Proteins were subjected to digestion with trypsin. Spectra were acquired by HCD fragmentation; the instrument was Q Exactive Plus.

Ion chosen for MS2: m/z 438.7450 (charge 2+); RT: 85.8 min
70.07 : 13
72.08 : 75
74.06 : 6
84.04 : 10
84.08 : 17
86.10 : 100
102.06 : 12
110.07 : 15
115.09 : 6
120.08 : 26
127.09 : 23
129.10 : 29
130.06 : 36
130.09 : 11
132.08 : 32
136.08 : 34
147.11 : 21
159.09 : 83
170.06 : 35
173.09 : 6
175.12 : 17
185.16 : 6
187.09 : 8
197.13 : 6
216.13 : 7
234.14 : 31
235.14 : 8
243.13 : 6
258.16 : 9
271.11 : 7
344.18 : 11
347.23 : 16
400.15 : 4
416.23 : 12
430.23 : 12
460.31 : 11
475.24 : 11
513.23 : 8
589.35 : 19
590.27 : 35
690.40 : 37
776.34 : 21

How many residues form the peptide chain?
7 residues.

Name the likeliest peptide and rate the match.
WTELLSK
Estimated confidence: 0.99

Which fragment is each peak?
147.11: y1; 234.14: y2; 347.23: y3; 460.31: y4; 589.35: y5; 690.40: y6; 129.10: y1-H2O; 130.09: y1-NH3; 216.13: y2-H2O; 430.23: parent-NH3^2+; 344.18: int TEL; 74.06: imm T; 84.04: imm E-H2O; 84.08: imm K-NH3; 86.10: imm L/I; 102.06: imm E; 159.09: imm W

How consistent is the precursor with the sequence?
m/z (calc) = 438.7449; error = +0.2 ppm.

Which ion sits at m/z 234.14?
For m/z 234.14, the assignment is y2: the last 2 residues (SK), charge 1+.